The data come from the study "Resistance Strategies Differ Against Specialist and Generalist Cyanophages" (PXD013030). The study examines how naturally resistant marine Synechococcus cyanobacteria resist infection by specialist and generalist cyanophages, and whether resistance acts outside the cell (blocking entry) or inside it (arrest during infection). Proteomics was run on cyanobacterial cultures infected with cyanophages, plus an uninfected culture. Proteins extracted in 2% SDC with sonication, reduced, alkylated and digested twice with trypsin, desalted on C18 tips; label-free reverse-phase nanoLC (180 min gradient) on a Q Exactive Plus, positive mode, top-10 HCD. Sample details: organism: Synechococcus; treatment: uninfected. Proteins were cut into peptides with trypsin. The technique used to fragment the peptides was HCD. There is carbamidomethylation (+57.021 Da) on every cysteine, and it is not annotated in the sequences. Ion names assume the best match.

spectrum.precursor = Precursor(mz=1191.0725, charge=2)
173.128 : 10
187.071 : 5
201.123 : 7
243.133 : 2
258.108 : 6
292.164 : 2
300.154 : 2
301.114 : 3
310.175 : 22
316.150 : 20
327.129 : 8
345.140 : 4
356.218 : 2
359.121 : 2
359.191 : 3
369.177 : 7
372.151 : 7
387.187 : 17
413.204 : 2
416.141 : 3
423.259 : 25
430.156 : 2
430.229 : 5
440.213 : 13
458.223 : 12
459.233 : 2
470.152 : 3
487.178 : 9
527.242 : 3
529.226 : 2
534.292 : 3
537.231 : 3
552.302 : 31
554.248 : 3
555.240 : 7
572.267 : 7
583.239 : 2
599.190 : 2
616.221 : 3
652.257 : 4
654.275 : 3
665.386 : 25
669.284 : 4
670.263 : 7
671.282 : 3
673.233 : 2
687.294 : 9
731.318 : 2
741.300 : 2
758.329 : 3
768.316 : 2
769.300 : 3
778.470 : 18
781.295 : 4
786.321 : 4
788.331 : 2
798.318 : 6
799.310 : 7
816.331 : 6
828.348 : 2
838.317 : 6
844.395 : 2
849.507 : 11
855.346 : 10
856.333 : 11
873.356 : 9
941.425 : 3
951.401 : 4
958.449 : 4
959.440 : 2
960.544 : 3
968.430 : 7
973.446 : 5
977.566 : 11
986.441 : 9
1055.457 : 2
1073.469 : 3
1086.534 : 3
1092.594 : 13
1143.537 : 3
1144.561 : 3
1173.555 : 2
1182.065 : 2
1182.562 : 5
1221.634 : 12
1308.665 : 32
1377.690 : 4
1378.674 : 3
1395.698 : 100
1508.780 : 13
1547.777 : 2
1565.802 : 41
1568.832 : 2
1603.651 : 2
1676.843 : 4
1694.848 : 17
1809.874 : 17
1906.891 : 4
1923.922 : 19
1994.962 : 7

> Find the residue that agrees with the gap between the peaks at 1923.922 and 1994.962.
The gap equals 71.040 and corresponds to alanine (A), which has a residue mass of 71.037.

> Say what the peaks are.
1395.698: y12
1565.802: y14
1308.665: y11
552.302: y4
665.386: y5
423.259: y3
310.175: y2
316.150: b3
1923.922: y17
778.470: y6
1809.874: y16
1694.848: y15
387.187: b4
1092.594: y9
1508.780: y13
440.213: b5-H2O
1221.634: y10
458.223: b5
849.507: y7
977.566: y8
856.333: b9-NH3
855.346: b9-H2O
173.128: a2
873.356: b9
687.294: b7
986.441: b10
968.430: b10-H2O
201.123: b2
799.310: b8-NH3
1994.962: y18
572.267: b6
555.240: b6-NH3
369.177: b4-H2O
670.263: b7-NH3
372.151: internal DAAN
816.331: b8
798.318: b8-H2O
258.108: internal DAA
187.071: internal DA
430.229: a5
1182.562: precursor-NH3^2
669.284: b7-H2O
1377.690: y12-H2O
958.449: a10
1906.891: y17-NH3
1676.843: y15-H2O
1378.674: y12-NH3
416.141: internal NDEG
1073.469: b11
301.114: internal AND
534.292: y4-H2O
960.544: y8-NH3
359.191: a4
1055.457: b11-H2O
359.121: internal NDE
1182.065: precursor-H2O^2
292.164: y2-H2O
430.156: internal ANDE
243.133: internal LE
356.218: internal LLE
300.154: internal IDA

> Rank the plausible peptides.
SIDAANDEGISSEDQALLELYK 0.99

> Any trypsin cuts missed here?
Zero.

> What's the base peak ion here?
Peak at m/z 1395.698, assigned y12: the last 12 residues (SSEDQALLELYK), charge 1+.

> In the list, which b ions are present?
b2, b3, b4, b5, b6, b7, b8, b9, b10 and b11.